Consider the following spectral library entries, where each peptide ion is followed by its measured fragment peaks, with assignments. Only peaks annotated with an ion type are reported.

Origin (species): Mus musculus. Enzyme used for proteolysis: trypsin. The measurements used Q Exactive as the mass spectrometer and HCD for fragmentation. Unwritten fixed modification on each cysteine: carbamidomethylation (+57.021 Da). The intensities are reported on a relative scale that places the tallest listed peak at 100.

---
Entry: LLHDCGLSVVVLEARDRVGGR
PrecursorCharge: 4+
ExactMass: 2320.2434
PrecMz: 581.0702
peakList:
  199.181: 10  # a2
  272.670: 6  # y5++
  296.170: 3  # y8+++
  364.235: 7  # b3
  442.925: 5  # y12+++
  524.527: 98  # y19++++
  524.778: 100  # y19++++ iso1
  552.799: 13  # y20++++
  553.049: 13  # y20++++ iso1
  556.306: 5  # y10-NH3++
  561.658: 4  # y16+++
  564.818: 4  # y10++
  605.837: 5  # y11-NH3++
  614.349: 6  # y11++
  615.006: 16  # y17+++
  653.347: 38  # y18+++
  655.375: 7  # y12-NH3++
  663.883: 5  # y12++
  699.034: 22  # y19+++
  713.421: 3  # y13++
  748.423: 5  # y14-NH3++
  756.936: 7  # y14++
  757.437: 7  # y14++ iso1
  841.991: 5  # y16++
  896.427: 3  # b8
  922.000: 3  # y17++
Estimated confidence: 99%

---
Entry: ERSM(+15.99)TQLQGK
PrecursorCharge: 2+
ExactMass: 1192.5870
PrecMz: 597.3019
peakList:
  84.045: 6  # E-H2O immonium
  84.082: 23  # K-NH3 immonium
  86.097: 9  # L/I immonium
  101.072: 8  # Q immonium
  129.103: 31  # y1-H2O
  130.087: 7  # y1-NH3
  147.113: 14  # y1
  186.125: 7  # y2-H2O
  204.135: 41  # y2
  315.167: 8  # y3-NH3
  332.194: 9  # y3
  532.783: 4  # y9++
  565.304: 100  # parent-CH4SO++
  588.301: 15  # parent-H2O++
  749.331: 11  # b6
  862.411: 9  # b7
  990.470: 13  # b8
  1047.487: 3  # b9
Estimated confidence: 99%

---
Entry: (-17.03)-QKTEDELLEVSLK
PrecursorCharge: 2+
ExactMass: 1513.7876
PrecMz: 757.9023
peakList:
  129.103: 100  # y1-H2O
  130.087: 30  # y1-NH3
  147.113: 60  # y1
  222.124: 24  # b2-H2O
  231.097: 12  # internal TE
  240.135: 96  # b2
  260.198: 29  # y2
  323.172: 23  # b3-H2O
  341.183: 36  # b3
  347.230: 98  # y3
  442.231: 8  # a4
  446.298: 64  # y4
  452.215: 19  # b4-H2O
  470.226: 39  # b4
  567.240: 15  # b5-H2O
  575.341: 66  # y5
  585.252: 49  # b5
  688.425: 77  # y6
  696.283: 20  # b6-H2O
  714.292: 14  # b6
  748.897: 66  # parent-H2O++
  801.510: 65  # y7
  809.372: 14  # b7-H2O
  827.379: 24  # b7
  922.455: 9  # b8-H2O
  930.555: 61  # y8
  940.462: 18  # b8
  1045.579: 86  # y9
  1069.510: 18  # b9
  1156.610: 9  # y10-H2O
  1168.582: 16  # b10
  1174.622: 45  # y10
  1237.602: 11  # b11-H2O
  1257.654: 8  # y11-H2O
  1275.670: 63  # y11
Estimated confidence: 99%